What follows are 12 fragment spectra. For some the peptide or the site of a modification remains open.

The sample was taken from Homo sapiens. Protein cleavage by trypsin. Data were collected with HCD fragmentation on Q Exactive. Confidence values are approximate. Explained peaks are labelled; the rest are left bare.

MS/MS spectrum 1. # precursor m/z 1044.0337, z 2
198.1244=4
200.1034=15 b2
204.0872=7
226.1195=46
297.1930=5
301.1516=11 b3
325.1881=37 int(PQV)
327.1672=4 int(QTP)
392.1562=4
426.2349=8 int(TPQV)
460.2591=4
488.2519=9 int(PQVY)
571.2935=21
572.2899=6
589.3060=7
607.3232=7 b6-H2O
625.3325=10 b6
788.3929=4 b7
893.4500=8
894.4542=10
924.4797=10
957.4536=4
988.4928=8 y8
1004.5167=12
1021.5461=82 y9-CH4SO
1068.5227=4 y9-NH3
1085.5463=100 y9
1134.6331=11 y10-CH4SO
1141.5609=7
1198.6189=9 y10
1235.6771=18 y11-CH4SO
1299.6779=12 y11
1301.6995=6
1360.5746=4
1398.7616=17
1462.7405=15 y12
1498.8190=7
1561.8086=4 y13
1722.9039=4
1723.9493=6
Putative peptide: AQTPQVYTIPPPREQM[Oxidation]SK (90%)

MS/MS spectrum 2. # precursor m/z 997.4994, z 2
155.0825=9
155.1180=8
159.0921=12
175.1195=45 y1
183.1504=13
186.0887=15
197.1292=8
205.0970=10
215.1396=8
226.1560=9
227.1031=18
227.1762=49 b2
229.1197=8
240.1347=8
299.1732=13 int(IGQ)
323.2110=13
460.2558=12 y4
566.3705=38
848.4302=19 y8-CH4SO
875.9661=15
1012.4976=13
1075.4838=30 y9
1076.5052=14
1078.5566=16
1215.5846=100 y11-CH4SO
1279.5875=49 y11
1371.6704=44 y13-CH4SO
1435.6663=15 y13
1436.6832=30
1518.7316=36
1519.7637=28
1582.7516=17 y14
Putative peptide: IIGQFGVGFYSAFM[Oxidation]VADR (90%)

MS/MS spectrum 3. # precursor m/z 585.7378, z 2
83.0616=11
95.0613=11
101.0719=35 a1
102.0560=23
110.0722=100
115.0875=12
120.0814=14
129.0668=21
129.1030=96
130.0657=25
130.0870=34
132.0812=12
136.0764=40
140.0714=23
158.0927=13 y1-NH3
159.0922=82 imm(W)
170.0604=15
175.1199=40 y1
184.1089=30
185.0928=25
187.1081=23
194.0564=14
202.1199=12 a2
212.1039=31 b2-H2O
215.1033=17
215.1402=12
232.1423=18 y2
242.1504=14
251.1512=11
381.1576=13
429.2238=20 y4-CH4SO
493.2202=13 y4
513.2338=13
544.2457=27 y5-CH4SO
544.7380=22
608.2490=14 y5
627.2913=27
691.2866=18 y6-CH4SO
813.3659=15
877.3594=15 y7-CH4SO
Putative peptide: QTWM[Oxidation]DNM[Oxidation]GR (99%)

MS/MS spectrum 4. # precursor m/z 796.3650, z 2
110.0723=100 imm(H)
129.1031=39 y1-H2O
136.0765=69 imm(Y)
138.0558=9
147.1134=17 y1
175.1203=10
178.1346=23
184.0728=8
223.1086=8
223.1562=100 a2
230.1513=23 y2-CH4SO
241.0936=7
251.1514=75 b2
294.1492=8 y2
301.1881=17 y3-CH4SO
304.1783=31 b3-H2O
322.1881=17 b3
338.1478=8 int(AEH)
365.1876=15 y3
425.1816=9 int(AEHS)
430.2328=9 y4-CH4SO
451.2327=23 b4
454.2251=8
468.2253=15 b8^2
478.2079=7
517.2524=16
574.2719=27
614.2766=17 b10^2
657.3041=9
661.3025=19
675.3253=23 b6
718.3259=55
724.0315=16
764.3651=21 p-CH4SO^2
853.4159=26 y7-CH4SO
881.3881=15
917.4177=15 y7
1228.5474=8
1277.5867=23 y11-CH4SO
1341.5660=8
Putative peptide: HLAEHSPYYEAM[Oxidation]K (99%)

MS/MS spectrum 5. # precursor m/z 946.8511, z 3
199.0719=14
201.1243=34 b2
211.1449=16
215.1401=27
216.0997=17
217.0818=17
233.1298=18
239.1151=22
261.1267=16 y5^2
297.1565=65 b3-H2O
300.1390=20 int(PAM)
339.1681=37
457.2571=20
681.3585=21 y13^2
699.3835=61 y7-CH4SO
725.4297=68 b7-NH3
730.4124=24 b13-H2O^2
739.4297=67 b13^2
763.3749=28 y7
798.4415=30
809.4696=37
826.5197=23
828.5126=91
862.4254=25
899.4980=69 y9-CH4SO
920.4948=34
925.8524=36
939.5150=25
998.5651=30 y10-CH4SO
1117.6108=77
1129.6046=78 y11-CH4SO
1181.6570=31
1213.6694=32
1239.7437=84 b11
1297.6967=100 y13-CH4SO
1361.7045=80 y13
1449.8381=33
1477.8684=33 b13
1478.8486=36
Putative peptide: VTNVKVTLRLDTHPAMVTVLEM[Oxidation]GAAR (50%) / VTNVKVTLRLDTHPAM[Oxidation]VTVLEMGAAR (5%) / another sequence or form (45%)

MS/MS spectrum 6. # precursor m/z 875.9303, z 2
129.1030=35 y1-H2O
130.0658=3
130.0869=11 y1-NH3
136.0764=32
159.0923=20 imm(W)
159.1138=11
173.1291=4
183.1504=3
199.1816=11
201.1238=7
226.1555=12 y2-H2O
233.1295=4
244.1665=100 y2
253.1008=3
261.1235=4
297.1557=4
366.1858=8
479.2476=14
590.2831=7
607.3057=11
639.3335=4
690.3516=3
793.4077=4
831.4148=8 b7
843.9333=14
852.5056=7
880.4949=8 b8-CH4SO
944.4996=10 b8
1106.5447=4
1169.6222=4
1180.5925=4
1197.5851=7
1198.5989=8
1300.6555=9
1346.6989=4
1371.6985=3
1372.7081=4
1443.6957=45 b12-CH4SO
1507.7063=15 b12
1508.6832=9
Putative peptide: RM[Oxidation]NTLQAIWMMDPK (60%) / another sequence or form (40%)

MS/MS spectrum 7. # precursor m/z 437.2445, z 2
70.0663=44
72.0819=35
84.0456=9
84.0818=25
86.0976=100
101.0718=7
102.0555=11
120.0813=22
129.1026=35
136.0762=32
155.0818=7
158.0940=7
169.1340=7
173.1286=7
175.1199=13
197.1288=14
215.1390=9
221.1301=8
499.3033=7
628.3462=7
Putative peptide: no reliable match

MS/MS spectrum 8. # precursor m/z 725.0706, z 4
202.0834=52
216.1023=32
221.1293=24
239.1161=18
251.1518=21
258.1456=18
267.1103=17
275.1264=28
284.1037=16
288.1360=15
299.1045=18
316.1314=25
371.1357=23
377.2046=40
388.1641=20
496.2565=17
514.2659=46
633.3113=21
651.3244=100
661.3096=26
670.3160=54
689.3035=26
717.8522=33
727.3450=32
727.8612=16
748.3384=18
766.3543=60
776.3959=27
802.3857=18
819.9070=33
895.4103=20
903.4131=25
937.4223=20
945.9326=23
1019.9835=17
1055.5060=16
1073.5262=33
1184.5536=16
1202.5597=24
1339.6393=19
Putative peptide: none found

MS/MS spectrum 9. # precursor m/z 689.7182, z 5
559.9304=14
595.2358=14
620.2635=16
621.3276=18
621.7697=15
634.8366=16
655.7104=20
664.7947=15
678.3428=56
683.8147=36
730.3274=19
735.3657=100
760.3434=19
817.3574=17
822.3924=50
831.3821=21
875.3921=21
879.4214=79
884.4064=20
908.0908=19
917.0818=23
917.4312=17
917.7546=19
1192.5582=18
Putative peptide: no confident match

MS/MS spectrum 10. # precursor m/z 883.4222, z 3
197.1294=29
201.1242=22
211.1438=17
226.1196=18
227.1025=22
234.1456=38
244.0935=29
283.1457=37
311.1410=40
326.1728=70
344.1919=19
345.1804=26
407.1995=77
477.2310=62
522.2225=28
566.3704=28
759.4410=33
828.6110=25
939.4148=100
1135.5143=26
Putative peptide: not identified

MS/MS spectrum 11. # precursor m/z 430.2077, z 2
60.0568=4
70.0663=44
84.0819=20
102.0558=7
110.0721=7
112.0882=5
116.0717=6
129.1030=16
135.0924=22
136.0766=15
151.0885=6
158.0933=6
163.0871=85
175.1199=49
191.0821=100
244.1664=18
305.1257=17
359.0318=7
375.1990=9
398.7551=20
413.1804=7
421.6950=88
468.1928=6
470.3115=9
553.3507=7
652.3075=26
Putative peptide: no confident match

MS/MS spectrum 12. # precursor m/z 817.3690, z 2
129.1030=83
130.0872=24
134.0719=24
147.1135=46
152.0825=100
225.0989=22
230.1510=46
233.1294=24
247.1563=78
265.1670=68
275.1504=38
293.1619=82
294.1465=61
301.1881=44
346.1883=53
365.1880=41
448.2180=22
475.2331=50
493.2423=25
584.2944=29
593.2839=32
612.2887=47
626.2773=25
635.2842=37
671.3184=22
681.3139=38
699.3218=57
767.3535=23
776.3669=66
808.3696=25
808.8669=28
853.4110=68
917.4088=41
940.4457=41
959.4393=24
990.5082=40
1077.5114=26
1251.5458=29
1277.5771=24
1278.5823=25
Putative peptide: not identified